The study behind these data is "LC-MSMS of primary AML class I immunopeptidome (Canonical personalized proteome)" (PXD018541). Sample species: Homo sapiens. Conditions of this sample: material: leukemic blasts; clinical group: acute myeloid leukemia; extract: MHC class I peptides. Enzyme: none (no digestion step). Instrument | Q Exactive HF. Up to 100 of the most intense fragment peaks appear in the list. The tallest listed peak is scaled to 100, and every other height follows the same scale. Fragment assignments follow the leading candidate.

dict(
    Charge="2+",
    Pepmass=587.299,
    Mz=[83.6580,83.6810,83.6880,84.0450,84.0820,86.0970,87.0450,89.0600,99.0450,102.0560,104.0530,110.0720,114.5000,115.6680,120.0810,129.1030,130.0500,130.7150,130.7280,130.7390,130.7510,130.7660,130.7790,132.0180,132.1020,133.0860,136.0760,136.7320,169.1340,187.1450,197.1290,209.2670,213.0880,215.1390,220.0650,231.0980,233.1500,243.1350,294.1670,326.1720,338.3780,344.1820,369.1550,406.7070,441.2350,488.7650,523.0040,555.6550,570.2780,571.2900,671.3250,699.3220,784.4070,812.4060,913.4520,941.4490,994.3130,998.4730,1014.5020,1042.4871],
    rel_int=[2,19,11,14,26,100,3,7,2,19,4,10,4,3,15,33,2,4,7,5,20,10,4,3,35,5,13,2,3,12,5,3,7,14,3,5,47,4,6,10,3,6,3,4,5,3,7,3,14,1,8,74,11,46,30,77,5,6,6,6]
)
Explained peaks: {"y1 +I": 132.1020, "y2 +T": 233.1500, "b2 +RH": 294.1670, "b3 +F": 441.2350, "b4 +E": 570.2780, "b5 +E": 699.3220, "b6 +L": 812.4060, "b6 2+": 406.7070, "b7 +E": 941.4490, "b8 +T": 1042.4871, "y2-H2O": 215.1390, "y3-H2O": 344.1820, "a5": 671.3250, "a6": 784.4070, "a7": 913.4520, "a8": 1014.5020, "int. ET-H2O": 213.0880, "int. ET": 231.0980, "int. EL": 243.1350, "imm E-H2O": 84.0450, "imm L/I": 86.0970, "imm E": 102.0560, "imm H": 110.0720, "imm F": 120.0810}
Interpretation: RHFEELETI
Assignment confidence: 99%
Next best: none close
Theoretical neutral mass: 1172.5826 Da
Explained intensity: 69%
Bonds covered: 7 of 8
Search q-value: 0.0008
Neutral mass: 1172.583 Da
Stretches of unproven order: R1-H2